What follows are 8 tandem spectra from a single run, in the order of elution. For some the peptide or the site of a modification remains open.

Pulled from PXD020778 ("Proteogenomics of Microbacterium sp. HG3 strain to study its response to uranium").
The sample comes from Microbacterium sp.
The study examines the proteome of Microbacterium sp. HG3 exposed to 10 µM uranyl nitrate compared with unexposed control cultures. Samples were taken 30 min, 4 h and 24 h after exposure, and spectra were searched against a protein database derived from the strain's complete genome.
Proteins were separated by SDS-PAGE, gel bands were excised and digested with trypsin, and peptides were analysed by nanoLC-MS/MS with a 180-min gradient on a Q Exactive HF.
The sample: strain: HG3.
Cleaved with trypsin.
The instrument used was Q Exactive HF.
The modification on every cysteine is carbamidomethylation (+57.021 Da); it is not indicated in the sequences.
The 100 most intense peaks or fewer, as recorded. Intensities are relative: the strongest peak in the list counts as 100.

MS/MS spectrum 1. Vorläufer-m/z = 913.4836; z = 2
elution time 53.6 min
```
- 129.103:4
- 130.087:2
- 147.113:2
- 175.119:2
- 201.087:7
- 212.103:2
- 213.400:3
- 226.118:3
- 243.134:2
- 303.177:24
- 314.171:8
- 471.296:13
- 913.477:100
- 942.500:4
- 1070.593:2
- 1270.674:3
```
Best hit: EALLEEAKGVADEPNIK
Confidence in the match: 90%
Backbone bonds with an ion: 7 of 16 | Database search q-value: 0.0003
Annotated peaks:
129.103  y1-18
130.087  y1-17
147.113  y1
201.087  b2
212.103  PN internal
243.134  LE internal
314.171  b3
471.296  y4
942.500  y9
1070.593  y10
1270.674  y12

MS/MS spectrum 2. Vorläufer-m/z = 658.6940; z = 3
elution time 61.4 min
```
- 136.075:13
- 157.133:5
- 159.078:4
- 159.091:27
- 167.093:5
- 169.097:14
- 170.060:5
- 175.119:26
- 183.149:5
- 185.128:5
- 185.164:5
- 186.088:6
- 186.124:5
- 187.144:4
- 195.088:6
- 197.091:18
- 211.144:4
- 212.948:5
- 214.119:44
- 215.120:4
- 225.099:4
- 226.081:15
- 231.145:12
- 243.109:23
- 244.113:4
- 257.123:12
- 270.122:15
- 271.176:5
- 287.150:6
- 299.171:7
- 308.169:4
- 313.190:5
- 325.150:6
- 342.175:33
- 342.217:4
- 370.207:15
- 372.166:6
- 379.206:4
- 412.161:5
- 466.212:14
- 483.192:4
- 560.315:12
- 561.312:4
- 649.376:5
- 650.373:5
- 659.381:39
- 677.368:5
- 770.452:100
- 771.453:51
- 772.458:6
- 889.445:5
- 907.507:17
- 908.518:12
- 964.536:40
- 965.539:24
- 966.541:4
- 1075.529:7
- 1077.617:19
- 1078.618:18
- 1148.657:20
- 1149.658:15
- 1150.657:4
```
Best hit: VNQWGGAIALGHPLAASGVR
Confidence in the match: 90%
Backbone bonds with an ion: 9 of 19 | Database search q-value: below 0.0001
Annotated peaks:
157.133  AI-28 internal
159.091  imm. W
167.093  GH-28 internal
175.119  y1
183.149  PL-28 internal
185.128  AI internal
186.088  GGA internal
186.124  a2
195.088  GH internal
197.091  b2-17
211.144  PL internal
214.119  b2
215.120  b2 13C
243.109  NQ internal
244.113  NQ internal 13C
299.171  GGAI internal
308.169  LGH internal
313.190  GAIA internal
325.150  b3-17
342.175  b3
372.166  QWG internal
379.206  ALGH internal
560.315  y6
770.452  y8
771.453  y8 13C
772.458  y8 13C2
907.507  y9
908.518  y9 13C
964.536  y10
965.539  y10 13C
966.541  y10 13C2
1077.617  y11
1078.618  y11 13C
1148.657  y12
1149.658  y12 13C
1150.657  y12 13C2

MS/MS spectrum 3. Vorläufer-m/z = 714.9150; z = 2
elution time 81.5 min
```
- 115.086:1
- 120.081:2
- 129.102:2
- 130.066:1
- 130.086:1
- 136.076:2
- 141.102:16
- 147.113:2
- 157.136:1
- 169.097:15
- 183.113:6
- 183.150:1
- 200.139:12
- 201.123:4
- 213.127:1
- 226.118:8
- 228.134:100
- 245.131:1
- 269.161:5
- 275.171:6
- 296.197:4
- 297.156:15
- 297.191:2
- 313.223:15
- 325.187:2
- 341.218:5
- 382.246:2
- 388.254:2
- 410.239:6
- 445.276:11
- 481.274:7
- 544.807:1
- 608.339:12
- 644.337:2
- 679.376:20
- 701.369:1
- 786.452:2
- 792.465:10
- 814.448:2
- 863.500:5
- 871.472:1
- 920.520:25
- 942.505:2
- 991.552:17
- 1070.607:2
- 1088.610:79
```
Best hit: GGLLPAGAIAYGLGAK
Confidence in the match: 99%
Backbone bonds with an ion: 12 of 15 | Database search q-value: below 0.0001
Annotated peaks:
129.102  y1-18
130.086  y1-17
136.076  imm. Y
141.102  PA-28 internal
147.113  y1
169.097  PA internal
200.139  a3
201.123  y2-17
226.118  PAG internal
228.134  b3
275.171  y3
297.156  PAGA internal
313.223  a4
341.218  b4
388.254  y4
410.239  PAGAI internal
445.276  y5
481.274  PAGAIA internal
544.807  y12(2+)
608.339  y6
679.376  y7
792.465  y8
863.500  y9
920.520  y10
991.552  y11
1088.610  y12

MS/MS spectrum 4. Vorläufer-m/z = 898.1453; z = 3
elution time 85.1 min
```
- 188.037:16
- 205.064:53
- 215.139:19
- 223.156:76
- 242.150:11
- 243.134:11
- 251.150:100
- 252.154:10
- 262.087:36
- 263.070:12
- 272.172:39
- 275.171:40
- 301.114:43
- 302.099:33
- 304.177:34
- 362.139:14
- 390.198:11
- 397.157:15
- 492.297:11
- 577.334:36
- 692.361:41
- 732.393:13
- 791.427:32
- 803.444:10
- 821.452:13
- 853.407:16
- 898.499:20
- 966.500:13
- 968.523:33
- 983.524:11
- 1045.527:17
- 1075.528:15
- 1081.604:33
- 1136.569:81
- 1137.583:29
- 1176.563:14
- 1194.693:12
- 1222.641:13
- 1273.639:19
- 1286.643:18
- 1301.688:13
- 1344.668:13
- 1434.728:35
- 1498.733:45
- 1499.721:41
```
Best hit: HLAGIETVFLLPDPSHAM(ox)VSSSLVR
Confidence in the match: 90%
Backbone bonds with an ion: 7 of 24 | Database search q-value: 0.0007
Annotated peaks:
223.156  a2
242.150  LAG internal
251.150  b2
252.154  b2 13C
304.177  b3-18
492.297  b5
803.444  b8-18
821.452  b8
968.523  b9
1081.604  b10
1194.693  b11
1286.643  y12
1434.728  y14-64
1498.733  y14

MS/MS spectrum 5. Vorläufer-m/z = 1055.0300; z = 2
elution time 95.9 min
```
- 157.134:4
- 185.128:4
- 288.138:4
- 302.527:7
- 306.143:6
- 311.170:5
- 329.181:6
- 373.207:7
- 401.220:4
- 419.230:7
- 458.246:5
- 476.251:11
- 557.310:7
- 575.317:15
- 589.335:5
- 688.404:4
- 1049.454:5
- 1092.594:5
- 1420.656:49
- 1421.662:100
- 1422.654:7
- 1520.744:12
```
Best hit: GISAFLVPADSEGLSFGANEK
Confidence in the match: 50%
Next best: GISAFLVPGDSESLSFGAPEK with an M+1 precursor (confidence 10%)
More than one sequence is compatible with the scan.
Annotated peaks for the first candidate:
306.143  SAF internal
311.170  b4-18
329.181  b4
419.230  ISAF internal
458.246  b5-18
476.251  b5
589.335  b6
688.404  b7
1421.662  y14
1422.654  y14 13C

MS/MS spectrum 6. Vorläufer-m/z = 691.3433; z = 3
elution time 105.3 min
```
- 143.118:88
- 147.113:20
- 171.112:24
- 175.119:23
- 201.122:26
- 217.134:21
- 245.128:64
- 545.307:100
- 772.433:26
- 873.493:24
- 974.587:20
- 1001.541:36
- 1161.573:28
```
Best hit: YGFTVPFVCGATNLGEALR
Confidence in the match: 90%
Backbone bonds with an ion: 5 of 18 | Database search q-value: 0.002
Annotated peaks:
143.118  LG-28 internal
171.112  LG internal
175.119  y1
201.122  TV internal
217.134  PF-28 internal
245.128  PF internal
545.307  y5
772.433  y7
1001.541  y10
1161.573  y11

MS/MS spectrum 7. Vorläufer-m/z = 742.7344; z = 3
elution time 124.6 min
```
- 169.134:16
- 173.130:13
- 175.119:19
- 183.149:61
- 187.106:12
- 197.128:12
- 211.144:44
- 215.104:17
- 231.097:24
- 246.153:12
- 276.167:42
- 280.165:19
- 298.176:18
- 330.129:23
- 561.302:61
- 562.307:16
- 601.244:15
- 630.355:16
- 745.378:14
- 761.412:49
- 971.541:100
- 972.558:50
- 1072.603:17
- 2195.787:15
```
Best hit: GDVDDVLLLDVTPLSLGVETR
Confidence in the match: 90%
Backbone bonds with an ion: 7 of 20 | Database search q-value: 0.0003
Annotated peaks:
175.119  y1
183.149  PL-28 internal
187.106  DV-28 internal
211.144  PL internal
215.104  DV internal
231.097  ET internal
276.167  y2
280.165  VTP-18 internal
298.176  VTP internal
330.129  DVD internal
561.302  y5
562.307  y5 13C
601.244  b6
761.412  y7
971.541  y9
1072.603  y10

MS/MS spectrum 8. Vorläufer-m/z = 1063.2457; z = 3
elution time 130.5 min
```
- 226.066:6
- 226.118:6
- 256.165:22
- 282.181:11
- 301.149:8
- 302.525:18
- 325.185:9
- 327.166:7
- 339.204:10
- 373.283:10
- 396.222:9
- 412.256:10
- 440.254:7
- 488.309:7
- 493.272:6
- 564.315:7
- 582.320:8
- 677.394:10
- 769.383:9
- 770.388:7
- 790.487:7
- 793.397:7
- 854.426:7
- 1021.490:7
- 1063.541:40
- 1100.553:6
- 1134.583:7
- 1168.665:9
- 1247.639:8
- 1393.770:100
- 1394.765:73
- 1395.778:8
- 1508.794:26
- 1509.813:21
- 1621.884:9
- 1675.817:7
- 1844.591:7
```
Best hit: ALATGPAILLADEATSALDPQTTHEVLDLLK
Confidence in the match: 90%
Backbone bonds with an ion: 8 of 30 | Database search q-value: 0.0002
Annotated peaks:
226.118  PQ internal
256.165  b3
282.181  PAI internal
327.166  PQT internal
339.204  b4-18
373.283  y3
396.222  b5-18
488.309  y4
493.272  b6-18
564.315  b7-18
582.320  b7
677.394  b8-18
790.487  b9-18
1168.665  y10
1393.770  y12
1394.765  y12 13C
1395.778  y12 13C2
1508.794  y13
1621.884  y14